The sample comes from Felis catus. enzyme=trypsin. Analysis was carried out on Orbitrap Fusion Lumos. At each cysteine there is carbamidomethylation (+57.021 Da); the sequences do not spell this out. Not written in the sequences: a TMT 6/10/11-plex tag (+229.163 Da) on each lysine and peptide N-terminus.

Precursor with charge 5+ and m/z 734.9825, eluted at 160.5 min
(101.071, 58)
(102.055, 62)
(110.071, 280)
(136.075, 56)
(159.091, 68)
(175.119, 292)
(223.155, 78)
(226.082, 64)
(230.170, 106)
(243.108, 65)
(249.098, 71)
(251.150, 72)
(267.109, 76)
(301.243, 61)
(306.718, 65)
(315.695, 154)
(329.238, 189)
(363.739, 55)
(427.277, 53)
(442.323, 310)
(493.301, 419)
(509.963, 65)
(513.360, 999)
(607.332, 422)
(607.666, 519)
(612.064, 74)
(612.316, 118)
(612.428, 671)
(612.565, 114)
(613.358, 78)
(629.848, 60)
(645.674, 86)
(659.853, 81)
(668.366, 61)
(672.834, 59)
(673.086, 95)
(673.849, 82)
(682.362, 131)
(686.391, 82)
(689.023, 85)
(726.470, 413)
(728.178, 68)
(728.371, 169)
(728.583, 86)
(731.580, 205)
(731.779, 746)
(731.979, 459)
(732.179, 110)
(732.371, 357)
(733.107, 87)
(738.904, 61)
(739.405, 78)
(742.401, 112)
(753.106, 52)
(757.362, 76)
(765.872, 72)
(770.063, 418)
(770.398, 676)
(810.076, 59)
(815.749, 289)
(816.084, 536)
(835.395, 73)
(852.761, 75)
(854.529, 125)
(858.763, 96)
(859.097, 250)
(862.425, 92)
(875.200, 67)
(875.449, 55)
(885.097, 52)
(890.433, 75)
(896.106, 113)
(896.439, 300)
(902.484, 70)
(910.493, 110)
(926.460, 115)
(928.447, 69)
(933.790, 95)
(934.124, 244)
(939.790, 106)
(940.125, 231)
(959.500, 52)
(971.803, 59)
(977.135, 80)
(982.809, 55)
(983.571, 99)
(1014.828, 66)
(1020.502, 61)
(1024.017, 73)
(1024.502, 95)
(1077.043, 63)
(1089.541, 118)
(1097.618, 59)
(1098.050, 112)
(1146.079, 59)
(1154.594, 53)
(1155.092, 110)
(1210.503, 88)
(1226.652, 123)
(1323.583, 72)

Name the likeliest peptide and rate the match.
VLAVNQENEHLMEDYERLASDLLEWIRR (0.99)

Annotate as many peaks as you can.
Q immonium (101.071); E immonium (102.055); H immonium (110.071); Y immonium (136.075); W immonium (159.091); y1 (175.119); int HL-CO (223.155); whole tag (230.170); int NQ (243.108); int EH-H2O (249.098); int HL (251.150); int EH (267.109); a1 (301.243); y4++ (315.695); b1 (329.238); y3-NH3 (427.277); b2 (442.323); y7++ (493.301); y12+++ (509.963); b3 (513.360); y14+++ (607.332); y14+++ isotope (607.666); b4 (612.428); y4-NH3 (613.358); y10++ (629.848); y15+++ (645.674); b10-NH3++ (673.849); b10++ (682.362); y11++ (686.391); b5 (726.470); parent-NH3^5 (731.580); parent-NH3^5 isotope (731.779); parent-NH3^5 2nd isotope (731.979); parent-NH3^5 3rd isotope (732.179); y17+++ (732.371); b11++ (738.904); b11++ isotope (739.405); y5-NH3 (742.401); y18+++ (770.063); y18+++ isotope (770.398); y19+++ (815.749); y19+++ isotope (816.084); b6 (854.529); y20+++ (858.763); y20+++ isotope (859.097); b21+++ (896.106); b21+++ isotope (896.439); y14++ (910.493); b14++ (926.460); b22+++ (933.790); b22+++ isotope (934.124); y22+++ (939.790); y22+++ isotope (940.125); y15-NH3++ (959.500); b7 (983.571); y24+++ (1020.502); y16-NH3++ (1024.017); y17-NH3++ (1089.541); b8 (1097.618); y17++ (1098.050); y18-NH3++ (1146.079); y18++ (1154.594); y18++ isotope (1155.092); b9 (1226.652)

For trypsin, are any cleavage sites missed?
Missed after R17 and R27; count 2.

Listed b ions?
b1, b2, b3, b4, b5, b6, b7, b8, b9, b10, b11, b14, b21 and b22.

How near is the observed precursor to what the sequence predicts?
The m/z should be 734.9828 in theory, so the error is -0.4 ppm.